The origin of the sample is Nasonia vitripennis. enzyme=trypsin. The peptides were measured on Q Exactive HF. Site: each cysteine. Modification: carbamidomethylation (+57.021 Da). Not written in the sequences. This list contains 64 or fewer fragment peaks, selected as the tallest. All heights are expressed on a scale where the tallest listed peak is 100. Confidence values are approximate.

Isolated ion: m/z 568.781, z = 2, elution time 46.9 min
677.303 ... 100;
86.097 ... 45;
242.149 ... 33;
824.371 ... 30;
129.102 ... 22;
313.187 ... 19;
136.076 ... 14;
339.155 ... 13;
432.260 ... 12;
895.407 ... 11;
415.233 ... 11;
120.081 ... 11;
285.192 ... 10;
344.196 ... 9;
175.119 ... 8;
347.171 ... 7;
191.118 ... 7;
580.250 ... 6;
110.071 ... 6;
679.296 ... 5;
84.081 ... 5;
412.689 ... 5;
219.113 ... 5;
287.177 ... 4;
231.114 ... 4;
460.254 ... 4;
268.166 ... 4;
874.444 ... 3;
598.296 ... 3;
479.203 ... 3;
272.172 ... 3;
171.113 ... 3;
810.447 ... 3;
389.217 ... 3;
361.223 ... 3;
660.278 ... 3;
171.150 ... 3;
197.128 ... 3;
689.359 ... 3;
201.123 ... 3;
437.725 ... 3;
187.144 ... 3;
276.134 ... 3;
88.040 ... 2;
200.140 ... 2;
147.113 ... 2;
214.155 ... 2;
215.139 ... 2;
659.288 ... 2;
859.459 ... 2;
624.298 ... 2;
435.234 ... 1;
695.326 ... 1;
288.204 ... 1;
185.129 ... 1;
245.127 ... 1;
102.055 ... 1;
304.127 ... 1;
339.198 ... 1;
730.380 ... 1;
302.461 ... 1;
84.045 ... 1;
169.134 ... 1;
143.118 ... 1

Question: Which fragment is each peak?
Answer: 86.097 (imm L/I) | 120.081 (imm F) | 143.118 (internal GL-CO) | 171.113 (internal GL) | 175.119 (y1) | 185.129 (internal LA) | 191.118 (internal AF-CO) | 214.155 (a3) | 219.113 (internal AF) | 242.149 (b3) | 245.127 (y2-NH3) | 285.192 (a4) | 313.187 (b4) | 339.155 (y6²⁺) | 389.217 (internal GLAF) | 412.689 (y7²⁺) | 432.260 (a5) | 460.254 (b5) | 479.203 (y4) | 580.250 (y5) | 659.288 (y6-H2O) | 660.278 (y6-NH3) | 677.303 (y6) | 824.371 (y7) | 895.407 (y8)

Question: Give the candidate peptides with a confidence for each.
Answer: AGLAFPTGCSR 0.99

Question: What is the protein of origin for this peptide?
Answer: Methionine aminopeptidase 2 (100117535, A0A7M7G2S0), residues 210 to 220.

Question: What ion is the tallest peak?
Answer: The peak at m/z 677.303 is y6: the last 6 residues (PTGCSR), charge 1+.

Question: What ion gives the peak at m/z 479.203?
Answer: The peak at m/z 479.203 is assigned to y4, which represents the last 4 residues (GCSR), charge 1+.